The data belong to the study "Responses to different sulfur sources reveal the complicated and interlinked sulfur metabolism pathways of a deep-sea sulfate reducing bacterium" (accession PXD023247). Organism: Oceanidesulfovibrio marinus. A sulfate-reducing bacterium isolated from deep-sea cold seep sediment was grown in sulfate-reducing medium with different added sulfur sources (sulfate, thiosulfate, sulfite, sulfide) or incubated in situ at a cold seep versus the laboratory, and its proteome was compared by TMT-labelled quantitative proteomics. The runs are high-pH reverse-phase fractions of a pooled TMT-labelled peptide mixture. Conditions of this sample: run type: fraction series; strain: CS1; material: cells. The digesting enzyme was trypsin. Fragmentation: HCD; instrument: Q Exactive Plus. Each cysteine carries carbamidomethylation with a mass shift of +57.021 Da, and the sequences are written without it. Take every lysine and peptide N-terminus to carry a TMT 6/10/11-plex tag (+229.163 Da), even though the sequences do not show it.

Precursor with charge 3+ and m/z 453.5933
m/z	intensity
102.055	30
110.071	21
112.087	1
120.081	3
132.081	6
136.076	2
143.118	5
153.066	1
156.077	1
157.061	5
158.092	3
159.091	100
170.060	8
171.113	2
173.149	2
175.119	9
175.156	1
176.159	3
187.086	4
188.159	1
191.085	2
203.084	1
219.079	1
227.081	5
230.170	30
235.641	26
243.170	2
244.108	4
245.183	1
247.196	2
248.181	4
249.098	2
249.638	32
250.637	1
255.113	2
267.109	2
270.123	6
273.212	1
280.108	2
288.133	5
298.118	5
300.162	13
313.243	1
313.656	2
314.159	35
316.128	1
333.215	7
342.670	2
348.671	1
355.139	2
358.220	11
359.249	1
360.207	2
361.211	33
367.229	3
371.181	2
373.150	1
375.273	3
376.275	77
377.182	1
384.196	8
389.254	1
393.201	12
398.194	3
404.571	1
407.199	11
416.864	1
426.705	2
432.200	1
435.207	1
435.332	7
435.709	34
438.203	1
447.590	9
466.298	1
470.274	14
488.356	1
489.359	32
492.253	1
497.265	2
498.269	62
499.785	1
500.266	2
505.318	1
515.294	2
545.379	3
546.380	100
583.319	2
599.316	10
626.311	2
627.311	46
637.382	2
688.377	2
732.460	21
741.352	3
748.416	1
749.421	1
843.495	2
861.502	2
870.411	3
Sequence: MHEWGLK
Certainty: 0.99
Mass error: -0.1 ppm
Explained intensity: 80%
Protein: Alpha-hydroxy-acid oxidizing protein (DQK91_06525, A0A6P1ZI89)
Protein positions: 203-209
Organism: Oceanidesulfovibrio marinus
Precursor neutral mass: 1357.758 Da
Residues the ladder does not order: none
Fragment matches: 159.09: immonium W; 546.38: y3; 376.28: y1; 498.27: b2; 627.31: b3; 314.16: b3++; 435.71: b5++; 361.21: b1; 249.64: b2++; 489.36: y2; 230.17: intact tag; 102.06: immonium E; 110.07: immonium H; 732.46: y4; 470.27: a2; 407.20: b4++; 358.22: y4-NH3++; 599.32: a3; 447.59: precursor-H2O+++; 333.22: a1; 298.12: int(EW-H2O); 143.12: int(GL-CO); 288.13: int(EW-CO); 244.11: int(WG); 870.41: b5; 398.19: b4-H2O++; 267.11: int(HE); 355.14: int(EWG-H2O); 861.50: y5; 843.50: y5-H2O; 171.11: int(GL); 249.10: int(HE-H2O); 426.71: b5-H2O++; 359.25: y1-NH3; 245.18: y2++; 499.79: y6++; 316.13: int(EW); 373.15: int(EWG); 492.25: b6++